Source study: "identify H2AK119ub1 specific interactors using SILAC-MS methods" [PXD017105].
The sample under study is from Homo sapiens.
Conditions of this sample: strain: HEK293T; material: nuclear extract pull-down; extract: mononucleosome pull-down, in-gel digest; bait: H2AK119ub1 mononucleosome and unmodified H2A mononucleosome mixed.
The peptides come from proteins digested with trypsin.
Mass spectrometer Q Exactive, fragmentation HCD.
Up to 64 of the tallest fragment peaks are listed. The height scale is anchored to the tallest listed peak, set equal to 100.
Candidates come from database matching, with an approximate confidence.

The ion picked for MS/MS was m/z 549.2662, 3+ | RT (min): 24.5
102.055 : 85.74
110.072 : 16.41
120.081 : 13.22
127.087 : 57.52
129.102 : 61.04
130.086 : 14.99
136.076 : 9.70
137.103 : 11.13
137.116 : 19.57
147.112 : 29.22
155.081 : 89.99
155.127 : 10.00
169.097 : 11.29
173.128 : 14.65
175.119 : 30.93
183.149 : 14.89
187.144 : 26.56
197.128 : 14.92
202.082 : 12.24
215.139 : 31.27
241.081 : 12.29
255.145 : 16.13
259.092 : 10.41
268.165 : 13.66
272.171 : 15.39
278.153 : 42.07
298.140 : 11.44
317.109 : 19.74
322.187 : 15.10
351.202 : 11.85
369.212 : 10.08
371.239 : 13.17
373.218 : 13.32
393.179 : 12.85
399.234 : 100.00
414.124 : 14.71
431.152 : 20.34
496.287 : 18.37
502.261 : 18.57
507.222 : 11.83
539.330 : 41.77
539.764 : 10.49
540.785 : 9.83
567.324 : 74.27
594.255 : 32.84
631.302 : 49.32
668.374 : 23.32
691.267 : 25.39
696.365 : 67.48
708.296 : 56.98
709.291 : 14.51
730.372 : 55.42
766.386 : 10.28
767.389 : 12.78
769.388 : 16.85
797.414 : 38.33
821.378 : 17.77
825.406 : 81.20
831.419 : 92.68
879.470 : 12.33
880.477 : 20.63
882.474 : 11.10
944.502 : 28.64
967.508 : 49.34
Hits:
1. RIEPAEELNSNDMK (0.99)
Mods: none
Matched intensity: 52%
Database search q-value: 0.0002
Species: Homo sapiens
Residues whose order the peaks leave open: R1-E3
Fragment matches: y1 at 147.11, y2 at 278.15, y3 at 393.18, y4 at 507.22, y5 at 594.26, y6 at 708.30, y7 at 821.38, b3 at 399.23, b4 at 496.29, b5 at 567.32, b6 at 696.37, b7 at 825.41, y1-H2O at 129.10, y1-NH3 at 130.09, y6-NH3 at 691.27, b2-NH3++ at 127.09, a3 at 371.24, a5 at 539.33, a6 at 668.37, a7 at 797.41, EPA internal at 298.14, SND internal at 317.11, NSND internal at 431.15, imm E at 102.06